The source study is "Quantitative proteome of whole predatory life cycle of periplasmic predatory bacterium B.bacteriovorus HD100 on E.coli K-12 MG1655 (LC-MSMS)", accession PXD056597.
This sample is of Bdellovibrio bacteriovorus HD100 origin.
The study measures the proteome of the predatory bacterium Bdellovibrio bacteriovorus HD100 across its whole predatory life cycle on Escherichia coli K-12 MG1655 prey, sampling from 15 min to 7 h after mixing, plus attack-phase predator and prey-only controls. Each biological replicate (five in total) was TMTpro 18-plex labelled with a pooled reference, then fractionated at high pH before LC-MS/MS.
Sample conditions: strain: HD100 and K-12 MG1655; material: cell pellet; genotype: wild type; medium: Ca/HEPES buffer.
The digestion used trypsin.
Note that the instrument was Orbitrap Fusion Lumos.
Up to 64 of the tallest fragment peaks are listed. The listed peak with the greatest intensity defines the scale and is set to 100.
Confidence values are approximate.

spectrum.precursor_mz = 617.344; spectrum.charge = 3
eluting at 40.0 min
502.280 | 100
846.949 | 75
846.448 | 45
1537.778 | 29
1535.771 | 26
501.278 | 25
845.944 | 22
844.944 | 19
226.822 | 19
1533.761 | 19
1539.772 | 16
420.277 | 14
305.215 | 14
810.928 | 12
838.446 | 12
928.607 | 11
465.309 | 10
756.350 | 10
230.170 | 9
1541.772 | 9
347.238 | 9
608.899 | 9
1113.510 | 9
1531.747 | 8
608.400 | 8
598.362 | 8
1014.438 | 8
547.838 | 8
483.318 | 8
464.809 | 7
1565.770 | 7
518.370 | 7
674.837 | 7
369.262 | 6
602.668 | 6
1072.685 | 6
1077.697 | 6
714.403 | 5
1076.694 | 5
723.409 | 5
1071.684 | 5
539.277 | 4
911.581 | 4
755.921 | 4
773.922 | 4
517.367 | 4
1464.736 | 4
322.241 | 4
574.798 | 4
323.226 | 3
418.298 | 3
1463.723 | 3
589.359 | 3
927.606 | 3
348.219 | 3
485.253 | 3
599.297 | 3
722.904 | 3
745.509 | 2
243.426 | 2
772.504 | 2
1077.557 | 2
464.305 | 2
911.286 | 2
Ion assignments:
- whole tag, 305.215
- b1^2+, 369.262
- b3^2+, 483.318
- b4^2+, 547.838
- b5-H2O^2+, 589.359
- b5^2+, 598.362
- b7-H2O^2+, 714.403
- b7^2+, 723.409
- y6, 756.350
- b9^2+, 838.446
- y8, 1014.438
- y9, 1113.510
What it could be:
1. [TMTpro]-K[TMTpro]VEETYSTER - 90%
Mods: a TMTpro tag on the N-terminus and a TMTpro tag on K1
Chemical formula: C68[13C]14H134N16[15N]4O27
Calculated mass: 1849.0078 Da
Cleavages seen: 7 of 9
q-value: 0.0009
Source protein: DNA recombination protein rmuC (Bd0545, Q6MQC9)
Residues: 123-132
Organism: Bdellovibrio bacteriovorus
Neutral mass: 1849.010 Da
Residues the ladder does not order: Y6-S7, T8-E9